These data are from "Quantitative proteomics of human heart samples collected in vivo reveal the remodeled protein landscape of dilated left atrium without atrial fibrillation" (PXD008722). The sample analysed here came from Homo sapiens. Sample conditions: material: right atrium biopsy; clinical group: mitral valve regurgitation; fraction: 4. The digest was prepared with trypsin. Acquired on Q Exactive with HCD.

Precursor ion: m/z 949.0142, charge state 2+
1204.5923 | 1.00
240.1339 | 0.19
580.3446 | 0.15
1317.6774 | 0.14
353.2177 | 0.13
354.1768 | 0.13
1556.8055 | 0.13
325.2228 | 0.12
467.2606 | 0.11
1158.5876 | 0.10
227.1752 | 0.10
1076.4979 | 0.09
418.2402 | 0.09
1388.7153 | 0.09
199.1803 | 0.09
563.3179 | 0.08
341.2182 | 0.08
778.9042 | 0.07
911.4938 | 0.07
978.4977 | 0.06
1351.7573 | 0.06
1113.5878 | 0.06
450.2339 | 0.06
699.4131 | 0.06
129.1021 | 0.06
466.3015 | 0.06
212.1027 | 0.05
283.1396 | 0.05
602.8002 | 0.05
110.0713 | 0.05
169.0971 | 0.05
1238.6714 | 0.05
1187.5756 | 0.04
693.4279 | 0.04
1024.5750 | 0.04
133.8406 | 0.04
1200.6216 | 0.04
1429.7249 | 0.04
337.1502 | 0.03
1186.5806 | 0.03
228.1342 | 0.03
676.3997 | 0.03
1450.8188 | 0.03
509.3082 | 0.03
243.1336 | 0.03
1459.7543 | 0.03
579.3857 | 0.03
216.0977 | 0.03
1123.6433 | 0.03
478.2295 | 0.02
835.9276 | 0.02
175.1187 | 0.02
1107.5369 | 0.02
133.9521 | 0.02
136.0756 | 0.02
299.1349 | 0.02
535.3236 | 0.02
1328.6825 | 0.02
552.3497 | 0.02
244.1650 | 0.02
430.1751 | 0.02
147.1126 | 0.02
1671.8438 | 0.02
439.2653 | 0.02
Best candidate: ILNPAAIPEGQFIDS[Formyl]RK
Estimated probability: 90%
Mods: formylation on S15
Theoretical neutral mass: 1896.0105 Da
Bonds covered: 10 of 16
Protein: Myosin-7 (MYH7, P12883)
Protein positions: 724-740
Precursor neutral mass: 1896.014 Da
Fragment matches:
1204.5923 | 1.00 <y10>
240.1339 | 0.19 <int. PAA>
580.3446 | 0.15 <b6>
1317.6774 | 0.14 <y11>
353.2177 | 0.13 <int. PAAI>
354.1768 | 0.13 <int. NPAA>
1556.8055 | 0.13 <y14>
325.2228 | 0.12 <unassigned>
467.2606 | 0.11 <unassigned>
1158.5876 | 0.10 <unassigned>
227.1752 | 0.10 <b2>
1076.4979 | 0.09 <unassigned>
418.2402 | 0.09 <y3>
1388.7153 | 0.09 <y12>
199.1803 | 0.09 <a2>
563.3179 | 0.08 <b6-NH3>
341.2182 | 0.08 <b3>
778.9042 | 0.07 <y14++>
911.4938 | 0.07 <unassigned>
978.4977 | 0.06 <y8>
1351.7573 | 0.06 <unassigned>
1113.5878 | 0.06 <unassigned>
450.2339 | 0.06 <unassigned>
699.4131 | 0.06 <unassigned>
129.1021 | 0.06 <y1-H2O>
466.3015 | 0.06 <unassigned>
212.1027 | 0.05 <int. NP>
283.1396 | 0.05 <int. NPA>
602.8002 | 0.05 <y10++>
110.0713 | 0.05 <unassigned>
169.0971 | 0.05 <int. PA>
1238.6714 | 0.05 <unassigned>
1187.5756 | 0.04 <y10-NH3>
693.4279 | 0.04 <b7>
1024.5750 | 0.04 <unassigned>
133.8406 | 0.04 <unassigned>
1200.6216 | 0.04 <unassigned>
1429.7249 | 0.04 <unassigned>
337.1502 | 0.03 <unassigned>
1186.5806 | 0.03 <y10-H2O>
228.1342 | 0.03 <int. LN>
676.3997 | 0.03 <b7-NH3>
1450.8188 | 0.03 <unassigned>
509.3082 | 0.03 <b5>
243.1336 | 0.03 <unassigned>
1459.7543 | 0.03 <y13>
579.3857 | 0.03 <unassigned>
216.0977 | 0.03 <unassigned>
1123.6433 | 0.03 <unassigned>
478.2295 | 0.02 <unassigned>
835.9276 | 0.02 <y15++>
175.1187 | 0.02 <unassigned>
1107.5369 | 0.02 <y9>
133.9521 | 0.02 <unassigned>
136.0756 | 0.02 <unassigned>
299.1349 | 0.02 <unassigned>
535.3236 | 0.02 <unassigned>
1328.6825 | 0.02 <unassigned>
552.3497 | 0.02 <a6>
244.1650 | 0.02 <unassigned>
430.1751 | 0.02 <unassigned>
147.1126 | 0.02 <y1>
1671.8438 | 0.02 <unassigned>
439.2653 | 0.02 <unassigned>